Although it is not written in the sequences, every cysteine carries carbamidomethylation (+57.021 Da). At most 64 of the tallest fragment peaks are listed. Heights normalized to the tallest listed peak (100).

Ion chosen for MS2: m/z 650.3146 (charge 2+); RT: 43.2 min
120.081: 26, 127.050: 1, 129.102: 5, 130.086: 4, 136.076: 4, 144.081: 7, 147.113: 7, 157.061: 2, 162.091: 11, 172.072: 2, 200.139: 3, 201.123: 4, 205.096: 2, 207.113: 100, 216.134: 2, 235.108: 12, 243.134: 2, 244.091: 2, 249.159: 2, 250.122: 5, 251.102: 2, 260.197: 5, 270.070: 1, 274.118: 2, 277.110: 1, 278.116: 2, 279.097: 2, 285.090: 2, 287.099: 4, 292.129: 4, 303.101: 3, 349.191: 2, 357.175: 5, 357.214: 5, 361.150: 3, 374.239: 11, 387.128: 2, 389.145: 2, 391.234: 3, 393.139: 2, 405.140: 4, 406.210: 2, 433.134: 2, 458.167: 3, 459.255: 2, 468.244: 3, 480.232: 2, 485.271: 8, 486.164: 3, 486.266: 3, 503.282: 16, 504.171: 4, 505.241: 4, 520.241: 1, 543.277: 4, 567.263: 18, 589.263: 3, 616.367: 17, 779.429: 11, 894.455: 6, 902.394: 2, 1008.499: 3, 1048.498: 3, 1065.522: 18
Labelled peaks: y(1)+ at 147.113, y(2)+ at 260.197, y(3)+ at 374.239, y(4)+ at 503.282, y(5)+ at 616.367, y(6)+ at 779.429, y(7)+ at 894.455, y(8)+ at 1008.499, y(9)+ at 1065.522, b(2)+ at 235.108, b(3)+ at 292.129, y(1)-H2O+ at 129.102, y(1)-NH3+ at 130.086, y(3)-NH3+ at 357.214, y(4)-H2O+ at 485.271, y(9)-NH3+ at 1048.498, b(3)-H2O+ at 274.118, b(4)-NH3+ at 389.145, b(5)-NH3+ at 504.171, a(2)+ at 207.113, internal-GN at 172.072, internal-FG at 205.096, internal-IE at 243.134, internal-EN at 244.091, internal-DY-CO at 251.102, internal-DY at 279.097, internal-GND at 287.099, internal-IEN at 357.175, internal-NDY at 393.139, internal-YIEN at 520.241, imm. F at 120.081, imm. Y at 136.076
Sequences that fit:
1) SFGNDYIENLK (very strong)
PTMs: none; Chemical formula: C58H86N14O20; Error: +0.3 ppm; Intensity explained: 73%; Protein: Ribokinase (RBKS, Q9H477); Residues: 79-89; Protein's organism: Homo sapiens; Observed mass: 1298.615 Da; Order not fixed by the main ion series: S1-F2

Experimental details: The biological source of the sample is Homo sapiens. Precursor fragmentation: HCD.